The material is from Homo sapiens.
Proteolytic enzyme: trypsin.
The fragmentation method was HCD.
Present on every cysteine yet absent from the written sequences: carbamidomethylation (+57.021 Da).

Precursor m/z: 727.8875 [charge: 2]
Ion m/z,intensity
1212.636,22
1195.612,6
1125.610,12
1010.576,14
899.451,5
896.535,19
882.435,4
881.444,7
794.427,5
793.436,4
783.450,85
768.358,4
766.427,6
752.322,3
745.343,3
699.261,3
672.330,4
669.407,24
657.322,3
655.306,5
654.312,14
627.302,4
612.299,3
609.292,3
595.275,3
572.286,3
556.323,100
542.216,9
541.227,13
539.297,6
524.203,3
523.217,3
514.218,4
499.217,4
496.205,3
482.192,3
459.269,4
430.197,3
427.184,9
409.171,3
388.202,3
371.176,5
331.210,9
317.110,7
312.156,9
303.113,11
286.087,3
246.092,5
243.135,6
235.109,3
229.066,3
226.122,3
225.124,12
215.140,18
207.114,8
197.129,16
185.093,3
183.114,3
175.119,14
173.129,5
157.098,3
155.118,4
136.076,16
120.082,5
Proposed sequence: [Acetyl]-SLSDNINLPQGVR - confident, 99%
Modifications: acetylation on the N-terminus
Precursor mass error: +5.5 ppm
Share of listed intensity explained: 73%
From protein: Neuronal migration protein doublecortin (DCX, O43602)
Residues: 90-102
Species: Homo sapiens
Measured neutral mass: 1453.760 Da
Explained peaks: 175.119 (y1), 331.210 (y3), 459.269 (y4), 556.323 (y5), 669.407 (y6), 783.450 (y7), 896.535 (y8), 1010.576 (y9), 1125.610 (y10), 1212.636 (y11), 243.135 (b2), 672.330 (b6), 899.451 (b8), 539.297 (y5-NH3), 766.427 (y7-NH3), 1195.612 (y11-NH3), 225.124 (b2-H2O), 312.156 (b3-H2O), 427.184 (b4-H2O), 541.227 (b5-H2O), 542.216 (b5-NH3), 654.312 (b6-H2O), 768.358 (b7-H2O), 881.444 (b8-H2O), 215.140 (a2), 157.098 (internal-GV), 317.110 (internal-SDN), 430.197 (internal-LSDN)